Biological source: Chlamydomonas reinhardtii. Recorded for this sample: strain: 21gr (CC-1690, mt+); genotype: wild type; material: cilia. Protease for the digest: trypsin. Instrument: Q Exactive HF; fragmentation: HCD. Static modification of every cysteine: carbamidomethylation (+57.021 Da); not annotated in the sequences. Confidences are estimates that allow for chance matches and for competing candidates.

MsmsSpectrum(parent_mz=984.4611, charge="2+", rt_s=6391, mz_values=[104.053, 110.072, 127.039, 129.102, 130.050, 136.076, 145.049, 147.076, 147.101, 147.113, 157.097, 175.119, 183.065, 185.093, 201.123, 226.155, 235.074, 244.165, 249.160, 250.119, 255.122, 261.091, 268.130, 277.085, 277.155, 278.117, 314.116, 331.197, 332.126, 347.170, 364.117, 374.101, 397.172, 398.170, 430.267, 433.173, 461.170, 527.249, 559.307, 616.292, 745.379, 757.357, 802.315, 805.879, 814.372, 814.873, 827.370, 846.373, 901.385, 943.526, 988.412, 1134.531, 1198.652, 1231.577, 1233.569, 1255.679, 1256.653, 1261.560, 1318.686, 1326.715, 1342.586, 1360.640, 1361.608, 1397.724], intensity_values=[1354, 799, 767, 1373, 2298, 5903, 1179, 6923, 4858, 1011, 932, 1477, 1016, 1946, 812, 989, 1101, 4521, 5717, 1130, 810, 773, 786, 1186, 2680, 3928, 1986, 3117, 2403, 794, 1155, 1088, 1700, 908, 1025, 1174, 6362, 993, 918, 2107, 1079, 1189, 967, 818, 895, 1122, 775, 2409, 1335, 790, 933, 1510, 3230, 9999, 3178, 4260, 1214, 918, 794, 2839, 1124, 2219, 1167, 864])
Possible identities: {"YLPSM[+15.9949]EPGGGSMWEVSPK": "90%"}
Theoretical neutral mass: 1966.8805 Da
Share of listed intensity explained: 47%
Bonds covered: 9 of 17
From protein: Uncharacterized protein (CHLRE_08g375050v5, A8IZF3)
Position in protein: 162-179
Organism: Chlamydomonas reinhardtii
Stretches of unproven order: Y1-L2, P3-E6, G8-M12
Assignments: 104.053 (imm M); 129.102 (y(1)-H2O); 136.076 (imm Y); 147.113 (y(1)); 226.155 (y(2)-H2O); 244.165 (y(2)); 249.160 (a(2)); 277.155 (b(2)); 314.116 (internal PSM[+15.9949]-H2O); 331.197 (y(3)); 332.126 (internal PSM[+15.9949]); 364.117 (internal SM[+15.9949]E); 430.267 (y(4)); 461.170 (internal PSM[+15.9949]E); 559.307 (y(5)); 616.292 (y(12)++); 745.379 (y(6)); 814.372 (y(16)-CH4SO++); 814.873 (y(16)-CH4SO++ M+1); 846.373 (y(16)++); 1134.531 (y(11)); 1231.577 (y(12))